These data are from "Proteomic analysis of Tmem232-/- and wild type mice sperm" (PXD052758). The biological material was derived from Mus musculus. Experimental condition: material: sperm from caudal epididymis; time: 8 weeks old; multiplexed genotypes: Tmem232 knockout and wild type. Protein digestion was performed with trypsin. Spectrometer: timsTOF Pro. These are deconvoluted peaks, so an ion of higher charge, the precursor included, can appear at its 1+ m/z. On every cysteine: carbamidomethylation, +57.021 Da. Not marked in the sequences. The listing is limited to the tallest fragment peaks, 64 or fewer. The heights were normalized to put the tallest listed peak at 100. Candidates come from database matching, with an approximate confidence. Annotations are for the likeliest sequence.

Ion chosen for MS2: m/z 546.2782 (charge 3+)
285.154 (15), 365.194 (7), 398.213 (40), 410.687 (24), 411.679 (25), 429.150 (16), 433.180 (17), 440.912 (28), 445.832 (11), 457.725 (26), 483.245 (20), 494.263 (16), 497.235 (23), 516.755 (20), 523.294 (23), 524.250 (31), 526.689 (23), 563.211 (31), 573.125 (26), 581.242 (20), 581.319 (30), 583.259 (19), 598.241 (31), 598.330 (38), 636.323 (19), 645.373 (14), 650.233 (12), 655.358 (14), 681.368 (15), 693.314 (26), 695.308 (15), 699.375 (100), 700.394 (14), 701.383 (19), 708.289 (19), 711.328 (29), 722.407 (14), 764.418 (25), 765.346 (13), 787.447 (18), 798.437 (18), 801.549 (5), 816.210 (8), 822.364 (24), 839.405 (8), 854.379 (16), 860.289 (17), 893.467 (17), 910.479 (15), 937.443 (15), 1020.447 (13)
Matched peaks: 699.375 [y6], 398.213 [y3], 598.330 [y5], 598.241 [b5], 711.328 [b6], 693.314 [b6-H2O], 411.679 [b7-NH3^2], 822.364 [b7-NH3], 798.437 [y7], 494.263 [y4-NH3], 681.368 [y6-H2O], 365.194 [int(LNH)]
Suggested sequence: [Glu->pyro-Glu]-EKENDLQVTSLNHK
Match probability: 35%
Precursor neutral mass: 1635.813 Da